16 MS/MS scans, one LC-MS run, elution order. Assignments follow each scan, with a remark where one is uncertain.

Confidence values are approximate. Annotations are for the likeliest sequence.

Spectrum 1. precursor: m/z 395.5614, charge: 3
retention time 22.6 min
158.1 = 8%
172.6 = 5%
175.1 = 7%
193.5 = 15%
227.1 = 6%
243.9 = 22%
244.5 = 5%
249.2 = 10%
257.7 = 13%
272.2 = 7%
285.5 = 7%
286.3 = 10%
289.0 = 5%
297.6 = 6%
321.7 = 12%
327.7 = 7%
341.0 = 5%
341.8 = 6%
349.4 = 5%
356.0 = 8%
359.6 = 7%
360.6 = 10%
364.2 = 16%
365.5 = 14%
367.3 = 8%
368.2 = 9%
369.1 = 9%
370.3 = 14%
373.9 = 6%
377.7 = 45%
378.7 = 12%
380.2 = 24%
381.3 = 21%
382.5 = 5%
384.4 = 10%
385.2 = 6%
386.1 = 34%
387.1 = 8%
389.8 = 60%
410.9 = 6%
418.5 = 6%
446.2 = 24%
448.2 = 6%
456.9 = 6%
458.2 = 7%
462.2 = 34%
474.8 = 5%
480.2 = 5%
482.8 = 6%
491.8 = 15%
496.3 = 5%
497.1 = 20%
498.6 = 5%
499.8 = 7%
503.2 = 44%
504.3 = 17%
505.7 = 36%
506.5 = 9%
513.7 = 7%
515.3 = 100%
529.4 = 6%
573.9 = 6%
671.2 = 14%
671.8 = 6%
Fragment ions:
389.8	precursor-H2O+++
503.2	y5
505.7	b8++
386.1	b1
462.2	b7++
446.2	y4
504.3	y5 iso1
193.5	b1++
370.3	b5++
671.2	y7
257.7	b2++
387.1	b1 iso1
341.8	b4++
Best candidate: [+229.1629]-RQPAGPSSR, probability 95%
Formula: C46[13C]4H86N17[15N]O15; Source protein: Heterogeneous nuclear ribonucleoprotein L (PAPYR_4141, A0ABQ8UKL2); Protein's organism: Paratrimastix pyriformis; Measured neutral mass: 1183.662 Da; Residues the ladder does not order: P3-A4, P6-S7

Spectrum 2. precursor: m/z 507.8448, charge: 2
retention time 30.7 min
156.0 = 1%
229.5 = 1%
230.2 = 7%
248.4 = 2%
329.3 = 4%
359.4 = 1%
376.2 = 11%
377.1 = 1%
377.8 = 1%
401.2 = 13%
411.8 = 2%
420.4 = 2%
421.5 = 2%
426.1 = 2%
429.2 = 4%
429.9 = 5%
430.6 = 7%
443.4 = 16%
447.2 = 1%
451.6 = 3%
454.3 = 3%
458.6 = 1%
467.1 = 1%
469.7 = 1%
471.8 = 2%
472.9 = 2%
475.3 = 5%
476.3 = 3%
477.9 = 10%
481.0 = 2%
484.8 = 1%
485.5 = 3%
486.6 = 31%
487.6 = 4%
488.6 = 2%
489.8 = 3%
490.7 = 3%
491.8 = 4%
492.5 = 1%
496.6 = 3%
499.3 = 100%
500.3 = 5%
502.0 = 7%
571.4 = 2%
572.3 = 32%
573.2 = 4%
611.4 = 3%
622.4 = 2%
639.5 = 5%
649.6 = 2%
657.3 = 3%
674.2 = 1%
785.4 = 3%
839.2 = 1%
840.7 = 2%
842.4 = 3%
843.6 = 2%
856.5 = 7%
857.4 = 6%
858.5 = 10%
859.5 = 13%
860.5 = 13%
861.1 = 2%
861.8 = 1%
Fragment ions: nothing assigned
Best candidate: unidentified
Measured neutral mass: 1013.675 Da

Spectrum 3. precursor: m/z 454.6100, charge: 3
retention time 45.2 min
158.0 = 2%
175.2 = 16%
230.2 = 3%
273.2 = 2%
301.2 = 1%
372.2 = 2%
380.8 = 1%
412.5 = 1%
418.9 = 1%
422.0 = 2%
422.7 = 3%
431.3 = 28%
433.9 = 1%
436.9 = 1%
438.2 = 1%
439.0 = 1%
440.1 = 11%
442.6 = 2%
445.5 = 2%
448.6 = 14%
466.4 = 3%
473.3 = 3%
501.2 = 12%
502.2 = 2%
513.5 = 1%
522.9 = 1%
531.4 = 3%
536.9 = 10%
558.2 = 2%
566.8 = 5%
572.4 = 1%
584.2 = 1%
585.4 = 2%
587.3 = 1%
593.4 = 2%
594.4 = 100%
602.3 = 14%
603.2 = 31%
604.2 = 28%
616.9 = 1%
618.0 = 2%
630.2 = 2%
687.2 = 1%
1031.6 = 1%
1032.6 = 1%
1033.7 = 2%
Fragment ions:
594.4	b7++
431.3	y5++
175.2	y1
602.3	b4
448.6	precursor-H2O+++
501.2	b3
536.9	b6++
531.4	y7++
473.3	a3
158.0	y1-NH3
502.2	b3 iso1
Best candidate: [+229.1629]-AAETLK[+229.1629]DR, probability 90%
Formula: C53[13C]8H106N14[15N]2O18; Source protein: PPM-type phosphatase domain-containing protein (PAPYR_430, A0ABQ8UVP2); Protein's organism: Paratrimastix pyriformis; Measured neutral mass: 1360.808 Da; Residues the ladder does not order: A2-E3, L5-K6

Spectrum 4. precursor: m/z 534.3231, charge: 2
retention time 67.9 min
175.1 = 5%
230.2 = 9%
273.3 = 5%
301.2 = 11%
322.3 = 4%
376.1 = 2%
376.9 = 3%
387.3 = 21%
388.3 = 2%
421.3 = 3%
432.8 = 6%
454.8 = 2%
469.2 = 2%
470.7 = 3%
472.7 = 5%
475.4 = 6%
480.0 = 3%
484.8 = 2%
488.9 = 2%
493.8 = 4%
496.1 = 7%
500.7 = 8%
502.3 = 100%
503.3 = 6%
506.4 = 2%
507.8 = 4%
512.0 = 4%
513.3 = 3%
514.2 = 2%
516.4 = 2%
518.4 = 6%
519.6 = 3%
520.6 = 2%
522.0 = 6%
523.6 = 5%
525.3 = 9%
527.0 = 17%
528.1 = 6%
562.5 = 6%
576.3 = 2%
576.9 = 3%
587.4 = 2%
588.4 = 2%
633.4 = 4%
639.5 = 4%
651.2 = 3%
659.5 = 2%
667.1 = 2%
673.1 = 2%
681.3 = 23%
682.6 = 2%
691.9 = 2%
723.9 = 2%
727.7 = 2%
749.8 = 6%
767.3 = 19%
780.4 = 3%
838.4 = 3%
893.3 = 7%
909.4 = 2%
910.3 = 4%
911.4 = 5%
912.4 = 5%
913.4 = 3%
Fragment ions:
502.3	y4
681.3	b5
387.3	y3
767.3	y7
301.2	b1
525.3	precursor-H2O++
503.3	y4 iso1
273.3	a1
175.1	y1
780.4	b6
388.3	y3 iso1
Best candidate: [+229.1629]-APAPDVLR, probability 55%
Measured neutral mass: 1066.632 Da

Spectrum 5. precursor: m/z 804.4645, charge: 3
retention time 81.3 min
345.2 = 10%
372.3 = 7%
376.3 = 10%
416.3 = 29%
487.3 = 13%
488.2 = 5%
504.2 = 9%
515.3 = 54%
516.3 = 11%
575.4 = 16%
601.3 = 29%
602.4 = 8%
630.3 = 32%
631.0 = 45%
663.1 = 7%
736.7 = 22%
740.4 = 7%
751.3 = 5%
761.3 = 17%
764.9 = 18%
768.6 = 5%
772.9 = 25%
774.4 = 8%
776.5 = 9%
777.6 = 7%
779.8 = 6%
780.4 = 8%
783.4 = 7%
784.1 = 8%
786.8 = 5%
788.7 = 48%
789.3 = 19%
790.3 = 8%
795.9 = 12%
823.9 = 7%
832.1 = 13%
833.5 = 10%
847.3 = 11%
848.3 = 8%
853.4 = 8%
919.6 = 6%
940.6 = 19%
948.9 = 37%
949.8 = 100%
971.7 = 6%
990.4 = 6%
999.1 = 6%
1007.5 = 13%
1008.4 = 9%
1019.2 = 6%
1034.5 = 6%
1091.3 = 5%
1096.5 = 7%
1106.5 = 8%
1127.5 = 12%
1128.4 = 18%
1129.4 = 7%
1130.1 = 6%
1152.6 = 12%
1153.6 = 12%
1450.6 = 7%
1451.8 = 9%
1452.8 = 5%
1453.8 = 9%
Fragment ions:
515.3	b3
948.9	y14++
630.3	y8++
416.3	b2
736.7	y10++
940.6	b7
575.4	y4
487.3	a3 or y3-NH3
1152.6	b9
516.3	b3 iso1
345.2	b1
376.3	y1
504.2	y3
780.4	y11++
740.4	b5
783.4	y6-H2O
Best candidate: [+229.1629]-DAVPQLSPDTK[+229.1629]PEAGAK[+229.1629], probability 98%
Formula: C98[13C]12H182N23[15N]3O33; Source protein: 26S proteasome regulatory subunit 6B (PAPYR_3139, A0ABQ8UPX1); Protein's organism: Paratrimastix pyriformis; Measured neutral mass: 2410.372 Da; Residues the ladder does not order: P4-Q5, P8-D9, T10-E13, G15-A16

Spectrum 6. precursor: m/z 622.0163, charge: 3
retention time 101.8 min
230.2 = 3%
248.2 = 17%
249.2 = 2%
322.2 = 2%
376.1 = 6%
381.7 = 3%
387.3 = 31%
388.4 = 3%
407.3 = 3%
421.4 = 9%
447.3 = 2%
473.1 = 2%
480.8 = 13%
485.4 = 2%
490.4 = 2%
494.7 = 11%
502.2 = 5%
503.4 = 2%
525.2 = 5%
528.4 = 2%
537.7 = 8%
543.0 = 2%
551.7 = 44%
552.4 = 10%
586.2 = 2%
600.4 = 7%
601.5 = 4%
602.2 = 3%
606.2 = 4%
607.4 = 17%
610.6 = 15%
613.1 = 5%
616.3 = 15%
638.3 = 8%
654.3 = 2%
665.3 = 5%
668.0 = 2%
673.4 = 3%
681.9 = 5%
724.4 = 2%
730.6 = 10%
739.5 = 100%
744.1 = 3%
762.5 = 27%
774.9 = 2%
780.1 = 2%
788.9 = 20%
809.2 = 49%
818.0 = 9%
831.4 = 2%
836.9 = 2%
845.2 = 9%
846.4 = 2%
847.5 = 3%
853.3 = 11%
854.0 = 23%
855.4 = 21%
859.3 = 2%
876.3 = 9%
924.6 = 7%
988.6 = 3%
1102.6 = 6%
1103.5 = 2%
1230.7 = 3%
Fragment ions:
739.5	b10++
551.7	y8++
387.3	y3
762.5	b5
616.3	precursor-H2O+++
730.6	b10-H2O++
600.4	y9++
1102.6	y8
665.3	b4
388.4	y3 iso1
1103.5	y8 iso1
Best candidate: [+229.1629]-TYGNPASVK[+229.1629]TDPR, probability 15%; [+229.1629]-DQAGRLFEEAAAK[+229.1629], probability 10%
Measured neutral mass: 1863.027 Da

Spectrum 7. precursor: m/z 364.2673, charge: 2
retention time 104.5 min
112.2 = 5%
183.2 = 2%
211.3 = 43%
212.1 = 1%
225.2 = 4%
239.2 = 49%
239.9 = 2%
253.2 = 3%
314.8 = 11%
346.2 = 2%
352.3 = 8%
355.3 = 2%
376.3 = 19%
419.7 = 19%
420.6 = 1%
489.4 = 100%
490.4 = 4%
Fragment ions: nothing assigned
Best candidate: unassigned
Measured neutral mass: 726.520 Da

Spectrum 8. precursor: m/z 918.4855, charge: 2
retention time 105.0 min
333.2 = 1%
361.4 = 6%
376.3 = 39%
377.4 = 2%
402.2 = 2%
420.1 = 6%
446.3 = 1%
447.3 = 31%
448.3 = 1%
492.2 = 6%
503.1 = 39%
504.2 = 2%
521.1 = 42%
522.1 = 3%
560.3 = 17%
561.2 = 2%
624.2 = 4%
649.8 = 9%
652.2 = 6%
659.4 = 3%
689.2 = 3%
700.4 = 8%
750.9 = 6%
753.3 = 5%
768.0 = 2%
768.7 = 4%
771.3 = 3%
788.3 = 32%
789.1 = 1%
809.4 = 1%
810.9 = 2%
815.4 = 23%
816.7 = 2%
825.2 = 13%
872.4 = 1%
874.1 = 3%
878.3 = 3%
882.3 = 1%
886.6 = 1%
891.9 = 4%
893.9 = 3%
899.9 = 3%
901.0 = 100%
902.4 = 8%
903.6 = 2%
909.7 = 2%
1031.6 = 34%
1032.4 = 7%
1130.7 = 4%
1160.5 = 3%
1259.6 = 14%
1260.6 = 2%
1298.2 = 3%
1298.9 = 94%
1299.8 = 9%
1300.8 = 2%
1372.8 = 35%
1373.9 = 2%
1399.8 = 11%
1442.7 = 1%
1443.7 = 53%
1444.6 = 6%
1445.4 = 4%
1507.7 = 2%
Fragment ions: nothing assigned
Best candidate: unidentified
Measured neutral mass: 1834.956 Da

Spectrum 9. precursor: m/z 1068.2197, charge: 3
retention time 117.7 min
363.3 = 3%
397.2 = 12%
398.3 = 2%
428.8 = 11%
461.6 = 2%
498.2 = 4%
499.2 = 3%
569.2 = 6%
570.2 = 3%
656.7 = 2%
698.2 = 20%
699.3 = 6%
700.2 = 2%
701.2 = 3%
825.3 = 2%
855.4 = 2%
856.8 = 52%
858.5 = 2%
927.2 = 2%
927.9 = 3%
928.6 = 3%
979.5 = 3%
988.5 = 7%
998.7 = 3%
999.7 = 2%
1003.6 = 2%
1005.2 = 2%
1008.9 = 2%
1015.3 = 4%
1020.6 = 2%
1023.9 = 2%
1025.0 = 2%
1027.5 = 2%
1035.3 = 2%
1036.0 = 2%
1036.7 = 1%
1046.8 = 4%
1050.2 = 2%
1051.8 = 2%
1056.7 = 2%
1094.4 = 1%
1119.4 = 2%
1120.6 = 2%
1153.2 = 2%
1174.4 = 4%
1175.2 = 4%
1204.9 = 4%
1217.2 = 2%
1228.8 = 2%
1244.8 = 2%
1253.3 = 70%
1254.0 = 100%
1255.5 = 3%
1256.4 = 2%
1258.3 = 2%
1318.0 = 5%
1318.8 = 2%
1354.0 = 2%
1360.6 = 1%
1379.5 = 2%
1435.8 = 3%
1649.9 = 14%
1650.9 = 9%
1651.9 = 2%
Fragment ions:
1253.3	y25++
856.8	y6
698.2	b6
428.8	y6++
569.2	b5
699.3	b6 iso1
498.2	b4
998.7	y8
1003.6	b21++
999.7	y8 iso1
Best candidate: [+42.0106]-MQPVAEPPPAPAPPPAASADAQAAAPPGTQK[+229.1629], probability 90%
Formula: C139[13C]4H225N36[15N]O44S; Source protein: non-specific serine/threonine protein kinase (PAPYR_10385, A0ABQ8UBR8); Protein's organism: Paratrimastix pyriformis; Measured neutral mass: 3201.637 Da; Residues the ladder does not order: M1-V4, P7-A21, Q22-A23, P26-K31

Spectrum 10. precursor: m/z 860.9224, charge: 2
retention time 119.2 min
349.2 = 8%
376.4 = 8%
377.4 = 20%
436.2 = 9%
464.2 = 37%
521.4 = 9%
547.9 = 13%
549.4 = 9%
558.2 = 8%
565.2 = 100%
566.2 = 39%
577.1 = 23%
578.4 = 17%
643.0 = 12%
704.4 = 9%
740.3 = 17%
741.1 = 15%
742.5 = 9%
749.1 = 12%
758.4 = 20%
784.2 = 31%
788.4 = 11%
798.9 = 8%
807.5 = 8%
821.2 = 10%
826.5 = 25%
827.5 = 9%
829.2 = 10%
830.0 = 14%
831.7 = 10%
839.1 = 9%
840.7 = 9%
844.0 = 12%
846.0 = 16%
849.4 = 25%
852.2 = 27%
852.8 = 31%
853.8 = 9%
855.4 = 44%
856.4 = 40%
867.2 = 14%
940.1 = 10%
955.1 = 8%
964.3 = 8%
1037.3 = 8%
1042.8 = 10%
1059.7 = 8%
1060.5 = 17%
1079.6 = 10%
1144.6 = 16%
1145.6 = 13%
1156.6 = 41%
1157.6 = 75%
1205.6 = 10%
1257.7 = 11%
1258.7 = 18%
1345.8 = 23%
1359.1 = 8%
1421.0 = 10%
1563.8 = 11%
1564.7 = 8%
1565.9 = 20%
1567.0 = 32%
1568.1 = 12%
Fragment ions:
565.2	y5
855.4	b5
1156.6	b7
566.2	y5 iso1
464.2	y4 or b2
852.8	precursor-NH3++
852.2	precursor-H2O++
577.1	b3
377.4	b1
740.3	b4
1144.6	y9
1145.6	y9 iso1
1257.7	b8 or y10
549.4	a3
436.2	a2
349.2	a1
964.3	y8-NH3
Best candidate: [+229.1629]-FSIYDWDTTSTR, probability 90%
Formula: C75[13C]4H114N17[15N]O25; Source protein: Nicotinic receptor-associated protein 1 (PAPYR_5634, A0ABQ8ULT5); Protein's organism: Paratrimastix pyriformis; Measured neutral mass: 1719.830 Da; Residues the ladder does not order: S2-I3, W6-D7, T8-R12

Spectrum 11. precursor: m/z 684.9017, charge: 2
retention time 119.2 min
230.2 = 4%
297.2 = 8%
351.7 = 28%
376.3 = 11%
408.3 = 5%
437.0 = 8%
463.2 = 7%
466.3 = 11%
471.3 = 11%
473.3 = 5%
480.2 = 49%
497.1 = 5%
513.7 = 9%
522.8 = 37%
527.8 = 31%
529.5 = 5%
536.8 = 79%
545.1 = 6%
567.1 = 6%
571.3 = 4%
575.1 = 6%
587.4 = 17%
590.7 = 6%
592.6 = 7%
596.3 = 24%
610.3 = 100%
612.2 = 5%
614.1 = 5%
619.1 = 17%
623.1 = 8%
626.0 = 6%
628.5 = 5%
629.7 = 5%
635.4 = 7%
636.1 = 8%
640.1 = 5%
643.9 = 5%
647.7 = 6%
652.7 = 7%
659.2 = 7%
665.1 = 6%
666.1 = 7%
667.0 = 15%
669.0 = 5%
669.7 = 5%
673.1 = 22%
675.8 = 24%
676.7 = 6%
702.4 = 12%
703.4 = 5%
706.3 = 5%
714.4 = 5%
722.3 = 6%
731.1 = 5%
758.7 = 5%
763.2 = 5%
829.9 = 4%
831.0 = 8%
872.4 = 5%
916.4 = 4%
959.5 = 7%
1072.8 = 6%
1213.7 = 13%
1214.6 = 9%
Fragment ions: nothing assigned
Best candidate: no confident match
Measured neutral mass: 1367.789 Da

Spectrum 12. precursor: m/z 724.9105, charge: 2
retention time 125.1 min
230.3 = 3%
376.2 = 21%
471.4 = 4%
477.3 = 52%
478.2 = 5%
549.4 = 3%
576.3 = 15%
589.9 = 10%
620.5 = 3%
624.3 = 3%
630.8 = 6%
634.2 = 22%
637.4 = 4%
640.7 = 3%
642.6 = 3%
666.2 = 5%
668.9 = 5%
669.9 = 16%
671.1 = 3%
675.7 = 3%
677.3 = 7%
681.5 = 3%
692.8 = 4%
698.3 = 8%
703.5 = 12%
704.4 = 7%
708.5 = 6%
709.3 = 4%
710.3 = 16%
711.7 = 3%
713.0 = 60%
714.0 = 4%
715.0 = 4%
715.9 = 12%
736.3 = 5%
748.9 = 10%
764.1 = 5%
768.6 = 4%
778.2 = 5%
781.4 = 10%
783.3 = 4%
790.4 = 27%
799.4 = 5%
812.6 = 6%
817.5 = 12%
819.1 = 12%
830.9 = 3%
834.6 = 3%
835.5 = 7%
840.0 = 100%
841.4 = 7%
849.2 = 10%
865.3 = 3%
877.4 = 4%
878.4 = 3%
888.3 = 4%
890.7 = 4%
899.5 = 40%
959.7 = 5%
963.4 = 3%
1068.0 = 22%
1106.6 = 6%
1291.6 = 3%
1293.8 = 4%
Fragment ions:
715.9	precursor-H2O++
1106.6	y10
812.6	b6
736.3	y6
637.4	y5
471.4	b3
865.3	y7
Best candidate: [+229.1629]-LGAIEVPMSFR, probability 55%
Measured neutral mass: 1447.806 Da

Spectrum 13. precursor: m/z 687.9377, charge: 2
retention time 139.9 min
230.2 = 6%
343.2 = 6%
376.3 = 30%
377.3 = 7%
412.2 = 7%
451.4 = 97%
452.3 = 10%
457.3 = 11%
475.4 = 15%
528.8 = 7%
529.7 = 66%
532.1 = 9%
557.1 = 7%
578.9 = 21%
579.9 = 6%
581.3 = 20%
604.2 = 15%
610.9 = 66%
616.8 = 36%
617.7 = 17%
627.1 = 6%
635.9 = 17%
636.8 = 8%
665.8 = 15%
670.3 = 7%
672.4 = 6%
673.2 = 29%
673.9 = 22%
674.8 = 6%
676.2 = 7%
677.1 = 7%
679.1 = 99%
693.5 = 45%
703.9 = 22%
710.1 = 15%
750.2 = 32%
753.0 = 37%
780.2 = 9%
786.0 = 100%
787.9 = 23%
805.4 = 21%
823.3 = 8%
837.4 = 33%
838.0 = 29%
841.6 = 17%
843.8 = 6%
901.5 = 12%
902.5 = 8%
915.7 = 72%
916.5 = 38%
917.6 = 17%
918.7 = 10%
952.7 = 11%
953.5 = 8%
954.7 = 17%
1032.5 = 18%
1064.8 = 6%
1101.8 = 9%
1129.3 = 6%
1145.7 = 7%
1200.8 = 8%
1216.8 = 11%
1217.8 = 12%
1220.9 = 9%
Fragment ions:
679.1	precursor-H2O++
805.4	y7
1032.5	y9
841.6	b6
954.7	b7
901.5	y8-NH3
457.3	b2
1101.8	b8
902.5	y8-NH3 iso1
1200.8	b9
343.2	b1
Best candidate: [+229.1629]-LNIGTILFVR, probability 95%
Formula: C62[13C]4H112N15[15N]O15; Source protein: Cation channel sperm-associated protein subunit beta (PAPYR_9022, A0ABQ8U9G5); Protein's organism: Paratrimastix pyriformis; Measured neutral mass: 1373.861 Da; Residues the ladder does not order: G4-I6

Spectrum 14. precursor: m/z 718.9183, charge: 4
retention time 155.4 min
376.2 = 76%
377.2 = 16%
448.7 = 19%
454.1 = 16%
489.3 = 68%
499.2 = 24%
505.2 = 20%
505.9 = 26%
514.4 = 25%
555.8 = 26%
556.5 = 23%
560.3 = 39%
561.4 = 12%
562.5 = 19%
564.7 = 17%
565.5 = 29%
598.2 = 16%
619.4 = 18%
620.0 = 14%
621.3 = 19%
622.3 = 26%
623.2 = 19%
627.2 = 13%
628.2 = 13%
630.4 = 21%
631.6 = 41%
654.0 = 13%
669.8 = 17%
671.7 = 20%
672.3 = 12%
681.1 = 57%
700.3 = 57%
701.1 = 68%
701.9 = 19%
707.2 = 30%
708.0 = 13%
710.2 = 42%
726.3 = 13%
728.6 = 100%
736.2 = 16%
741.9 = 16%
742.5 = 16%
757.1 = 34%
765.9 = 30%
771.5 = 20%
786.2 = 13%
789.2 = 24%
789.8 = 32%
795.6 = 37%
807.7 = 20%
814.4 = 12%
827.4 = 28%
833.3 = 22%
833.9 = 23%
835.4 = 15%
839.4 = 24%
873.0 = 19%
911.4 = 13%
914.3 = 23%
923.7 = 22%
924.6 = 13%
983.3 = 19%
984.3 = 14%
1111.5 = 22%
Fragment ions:
728.6	b12-H2O++
376.2	y1
489.3	y2
700.3	y12++
631.6	y4
560.3	y3
757.1	y13++
923.7	y16++
807.7	y14++
873.0	y15++
377.2	y1 iso1
835.4	b14++
561.4	y3 iso1
Best candidate: [+229.1629]-VTTPQGTLTMTLPVTAAETVAAIK[+229.1629], probability 90%
Formula: C122[13C]8H224N28[15N]2O39S; Source protein: Ubiquitin-like domain-containing protein (PAPYR_2161, A0ABQ8UXT8); Protein's organism: Paratrimastix pyriformis; Measured neutral mass: 2871.644 Da; Residues the ladder does not order: V1-L8, P13-V14, T15-V20

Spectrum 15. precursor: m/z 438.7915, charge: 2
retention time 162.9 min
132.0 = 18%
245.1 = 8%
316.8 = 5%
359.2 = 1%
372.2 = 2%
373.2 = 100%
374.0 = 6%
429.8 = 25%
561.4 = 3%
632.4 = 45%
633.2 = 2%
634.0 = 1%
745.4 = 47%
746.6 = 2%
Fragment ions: nothing assigned
Best candidate: none found
Measured neutral mass: 875.568 Da

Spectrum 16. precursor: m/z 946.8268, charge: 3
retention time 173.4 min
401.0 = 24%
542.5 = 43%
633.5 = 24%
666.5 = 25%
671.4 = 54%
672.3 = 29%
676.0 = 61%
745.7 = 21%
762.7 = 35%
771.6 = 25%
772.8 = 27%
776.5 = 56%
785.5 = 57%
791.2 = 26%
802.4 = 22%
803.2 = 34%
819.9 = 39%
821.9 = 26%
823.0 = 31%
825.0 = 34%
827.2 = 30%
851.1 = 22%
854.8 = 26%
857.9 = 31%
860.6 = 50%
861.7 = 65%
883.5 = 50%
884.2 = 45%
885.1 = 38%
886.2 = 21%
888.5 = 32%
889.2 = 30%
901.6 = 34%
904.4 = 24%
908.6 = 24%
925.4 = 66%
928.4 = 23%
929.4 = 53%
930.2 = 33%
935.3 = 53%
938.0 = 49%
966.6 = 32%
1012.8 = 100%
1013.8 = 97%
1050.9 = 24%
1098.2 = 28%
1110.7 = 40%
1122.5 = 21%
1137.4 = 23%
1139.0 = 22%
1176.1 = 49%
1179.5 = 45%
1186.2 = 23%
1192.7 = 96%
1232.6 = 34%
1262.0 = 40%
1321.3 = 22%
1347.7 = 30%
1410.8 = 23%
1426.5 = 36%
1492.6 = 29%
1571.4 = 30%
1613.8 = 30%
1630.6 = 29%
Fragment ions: nothing assigned
Best candidate: not identified
Measured neutral mass: 2837.459 Da

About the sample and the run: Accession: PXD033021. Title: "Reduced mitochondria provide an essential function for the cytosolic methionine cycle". Organism of origin: Paratrimastix pyriformis. Recorded for this sample: material: cells; tmt channels: differential centrifugation subcellular fractions (LOPIT). Enzyme used for proteolysis: trypsin. Peptides were fragmented with CID and the spectra were recorded on Orbitrap Fusion. Fragment masses are of low resolution, good to about 0.5 m/z.